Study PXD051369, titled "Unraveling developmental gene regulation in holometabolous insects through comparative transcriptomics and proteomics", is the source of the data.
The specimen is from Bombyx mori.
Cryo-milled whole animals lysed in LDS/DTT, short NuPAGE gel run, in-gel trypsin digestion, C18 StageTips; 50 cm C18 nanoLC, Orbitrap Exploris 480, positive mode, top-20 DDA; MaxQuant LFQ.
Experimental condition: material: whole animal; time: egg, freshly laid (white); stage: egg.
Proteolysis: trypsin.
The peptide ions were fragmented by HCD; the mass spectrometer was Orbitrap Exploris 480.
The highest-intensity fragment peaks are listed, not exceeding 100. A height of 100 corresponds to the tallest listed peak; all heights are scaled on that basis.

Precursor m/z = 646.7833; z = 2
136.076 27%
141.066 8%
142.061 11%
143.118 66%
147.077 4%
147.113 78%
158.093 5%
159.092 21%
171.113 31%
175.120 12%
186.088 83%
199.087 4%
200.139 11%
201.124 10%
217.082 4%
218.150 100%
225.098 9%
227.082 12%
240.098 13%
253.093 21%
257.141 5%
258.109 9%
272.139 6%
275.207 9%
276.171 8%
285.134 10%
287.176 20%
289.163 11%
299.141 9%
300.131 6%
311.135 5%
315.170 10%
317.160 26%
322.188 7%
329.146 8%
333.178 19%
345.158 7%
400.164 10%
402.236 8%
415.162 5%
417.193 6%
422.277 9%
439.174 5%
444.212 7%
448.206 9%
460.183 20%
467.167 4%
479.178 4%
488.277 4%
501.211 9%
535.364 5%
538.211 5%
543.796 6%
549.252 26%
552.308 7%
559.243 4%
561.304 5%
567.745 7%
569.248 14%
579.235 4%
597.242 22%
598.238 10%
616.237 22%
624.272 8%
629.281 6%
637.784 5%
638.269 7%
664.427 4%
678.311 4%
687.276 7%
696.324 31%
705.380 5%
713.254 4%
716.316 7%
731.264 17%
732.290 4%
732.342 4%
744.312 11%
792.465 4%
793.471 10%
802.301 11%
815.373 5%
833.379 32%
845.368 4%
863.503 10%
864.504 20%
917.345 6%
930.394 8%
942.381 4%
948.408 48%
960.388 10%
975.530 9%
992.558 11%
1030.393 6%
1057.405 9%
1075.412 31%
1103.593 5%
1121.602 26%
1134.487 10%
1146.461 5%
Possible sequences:
- (cam)-TWDHFTDDAK | likely
What each peak is: y1 at 147.113; immonium W at 159.092; y2-H2O at 200.139; y2-NH3 at 201.124; TD internal at 217.082; y2 at 218.150; DH-CO internal at 225.098; DH internal at 253.093; HF-CO internal at 257.141; HF internal at 285.134; y3-H2O at 315.170; a2 at 317.160; y3 at 333.178; b2 at 345.158; DHF internal at 400.164; y7++ at 417.193; WDH internal at 439.174; y4 at 448.206; b3 at 460.183; FTDD internal at 479.178; DHFT internal at 501.211; b8++ at 538.211; y5 at 549.252; y9++ at 567.745; a4 at 569.248; b4-H2O at 579.235; b4 at 597.242; parent-H2O++ at 637.784; parent-NH3++ at 638.269; y6-H2O at 678.311; y6 at 696.324; a5 at 716.316; b5 at 744.312; y7-H2O at 815.373; y7 at 833.379; b6 at 845.368; y8-H2O at 930.394; b7-H2O at 942.381; y8 at 948.408; b7 at 960.388; b8-H2O at 1057.405; b8 at 1075.412; y9 at 1134.487; b9 at 1146.461